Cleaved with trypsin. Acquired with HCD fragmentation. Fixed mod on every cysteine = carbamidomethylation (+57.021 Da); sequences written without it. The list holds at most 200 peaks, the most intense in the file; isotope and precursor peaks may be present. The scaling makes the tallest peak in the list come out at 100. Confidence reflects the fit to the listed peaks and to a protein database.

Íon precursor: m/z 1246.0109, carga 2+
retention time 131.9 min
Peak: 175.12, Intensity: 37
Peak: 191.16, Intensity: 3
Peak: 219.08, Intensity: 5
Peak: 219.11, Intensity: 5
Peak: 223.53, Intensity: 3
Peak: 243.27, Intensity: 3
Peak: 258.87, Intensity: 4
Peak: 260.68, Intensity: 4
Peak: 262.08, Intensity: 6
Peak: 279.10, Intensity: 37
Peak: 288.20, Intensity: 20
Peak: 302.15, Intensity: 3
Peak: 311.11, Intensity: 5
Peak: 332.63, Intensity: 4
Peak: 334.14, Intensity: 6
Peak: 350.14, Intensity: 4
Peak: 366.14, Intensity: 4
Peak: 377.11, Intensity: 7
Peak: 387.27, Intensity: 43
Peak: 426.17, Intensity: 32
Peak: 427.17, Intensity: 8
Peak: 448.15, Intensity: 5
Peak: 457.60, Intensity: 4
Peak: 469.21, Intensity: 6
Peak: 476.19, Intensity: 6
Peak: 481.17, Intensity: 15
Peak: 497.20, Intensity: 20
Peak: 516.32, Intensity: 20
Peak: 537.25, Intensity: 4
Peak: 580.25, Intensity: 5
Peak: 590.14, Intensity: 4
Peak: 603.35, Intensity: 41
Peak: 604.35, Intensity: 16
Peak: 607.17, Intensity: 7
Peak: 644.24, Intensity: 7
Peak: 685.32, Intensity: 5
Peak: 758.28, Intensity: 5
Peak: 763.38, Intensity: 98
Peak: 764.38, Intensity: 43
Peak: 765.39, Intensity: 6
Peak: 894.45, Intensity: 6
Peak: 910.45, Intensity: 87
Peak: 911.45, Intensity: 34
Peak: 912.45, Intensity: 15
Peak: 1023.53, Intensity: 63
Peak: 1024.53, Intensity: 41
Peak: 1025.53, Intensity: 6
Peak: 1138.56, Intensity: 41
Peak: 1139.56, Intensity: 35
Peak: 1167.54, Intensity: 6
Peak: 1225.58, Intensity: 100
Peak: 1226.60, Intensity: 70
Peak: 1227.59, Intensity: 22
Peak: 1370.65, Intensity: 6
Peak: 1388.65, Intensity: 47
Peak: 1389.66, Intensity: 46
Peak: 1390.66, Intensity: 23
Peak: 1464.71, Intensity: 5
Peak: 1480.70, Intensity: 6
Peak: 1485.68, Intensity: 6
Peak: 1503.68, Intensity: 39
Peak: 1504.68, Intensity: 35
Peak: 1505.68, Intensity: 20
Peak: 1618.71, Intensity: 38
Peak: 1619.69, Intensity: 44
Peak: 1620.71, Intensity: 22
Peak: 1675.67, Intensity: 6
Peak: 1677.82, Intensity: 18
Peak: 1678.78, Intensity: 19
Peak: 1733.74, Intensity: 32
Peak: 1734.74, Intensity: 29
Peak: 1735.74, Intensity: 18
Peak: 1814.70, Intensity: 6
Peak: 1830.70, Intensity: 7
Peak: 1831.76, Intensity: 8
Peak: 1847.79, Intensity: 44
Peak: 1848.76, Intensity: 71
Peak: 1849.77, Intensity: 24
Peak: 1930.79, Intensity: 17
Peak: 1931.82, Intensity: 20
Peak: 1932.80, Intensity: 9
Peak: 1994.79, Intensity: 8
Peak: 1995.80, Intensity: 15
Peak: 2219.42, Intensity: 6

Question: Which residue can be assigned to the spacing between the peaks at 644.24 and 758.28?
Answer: The gap comes to 114.04. The residue that fits is asparagine (N), residue mass 114.04.

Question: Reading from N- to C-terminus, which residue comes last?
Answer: Arginine (R)

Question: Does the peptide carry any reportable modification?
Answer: Yes, report oxidation on M5.

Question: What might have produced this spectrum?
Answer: YDFAM(ox)NDDDYSDLFCSEVIR
Probability: 0.99

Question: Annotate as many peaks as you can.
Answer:
y1	175.12
internal AM(ox)	219.08
internal FA	219.11
internal M(ox)N	262.08
b2	279.10
y2	288.20
internal DFA	334.14
internal M(ox)ND	377.11
y3	387.27
b3	426.17
b3 13C	427.17
internal AM(ox)ND	448.15
a4	469.21
internal DFAM(ox)	481.17
b4	497.20
y4	516.32
y5	603.35
y5 13C	604.35
b5	644.24
b6	758.28
y6	763.38
y6 13C	764.38
y6 13C2	765.39
y7	910.45
y7 13C	911.45
y7 13C2	912.45
y8	1023.53
y8 13C	1024.53
y8 13C2	1025.53
y9	1138.56
y9 13C	1139.56
y10	1225.58
y10 13C	1226.60
y11-18	1370.65
y11	1388.65
y11 13C	1389.66
y11 13C2	1390.66
y12-18	1485.68
y12	1503.68
y12 13C	1504.68
y12 13C2	1505.68
y13	1618.71
y14	1733.74
y14 13C	1734.74
y14 13C2	1735.74
y15	1847.79
y16	1994.79
y16 13C	1995.80

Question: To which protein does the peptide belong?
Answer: Lipoprotein (Bd3070, Q6MIS8, Bdellovibrio bacteriovorus), residues 283 to 302.

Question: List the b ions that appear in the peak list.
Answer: b2, b3, b4, b5 and b6.

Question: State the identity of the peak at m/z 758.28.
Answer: m/z 758.28 = b6; the first 6 residues (YDFAMN), charge 1+.

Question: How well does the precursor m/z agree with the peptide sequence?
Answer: Since the calculated m/z is 1246.0069, the error works out to +3.2 ppm.